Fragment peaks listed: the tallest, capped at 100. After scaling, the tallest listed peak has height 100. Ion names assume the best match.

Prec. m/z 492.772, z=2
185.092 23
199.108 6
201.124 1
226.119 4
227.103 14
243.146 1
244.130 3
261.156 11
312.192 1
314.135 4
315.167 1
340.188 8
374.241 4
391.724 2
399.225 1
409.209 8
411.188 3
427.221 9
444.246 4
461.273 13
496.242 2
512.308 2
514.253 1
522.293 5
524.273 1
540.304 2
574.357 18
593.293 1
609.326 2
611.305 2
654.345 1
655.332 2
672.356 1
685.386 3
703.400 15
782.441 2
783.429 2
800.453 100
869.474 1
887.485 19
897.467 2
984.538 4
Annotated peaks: 261.156: y2; 374.241: y3; 461.273: y4; 574.357: y5; 703.400: y6; 800.453: y7; 887.485: y8; 444.246: y8^2; 185.092: b2; 411.188: b4; 524.273: b5; 611.305: b6; 243.146: y2-H2O; 244.130: y2-NH3; 685.386: y6-H2O; 782.441: y7-H2O; 783.429: y7-NH3; 391.724: y7-H2O^2; 869.474: y8-H2O; 593.293: b6-H2O; 984.538: precursor; 199.108: int(PE-CO); 201.124: int(IS); 227.103: int(PE); 314.135: int(SPE); 315.167: int(SIN); 340.188: int(PEI); 427.221: int(SPEI); 540.304: int(PEISI); 654.345: int(PEISIN)
Possible sequences:
1. PSPEISINK | 0.99
Monoisotopic mass: 983.5288 Da
From protein: ARF guanine-nucleotide exchange factor 2 (GEA2, P39993)
Taxon: Saccharomyces cerevisiae
Observed mass: 983.529 Da
Order not fixed by the main ion series: N8-K9

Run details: The origin of the sample is Saccharomyces cerevisiae. Experimental condition: material: affinity pull-down eluate. Digested with trypsin. The mass spectrometer used for acquisition was Orbitrap Fusion Lumos. Fragment m/z values are singly charged equivalents where a charge could be assigned, and as recorded otherwise.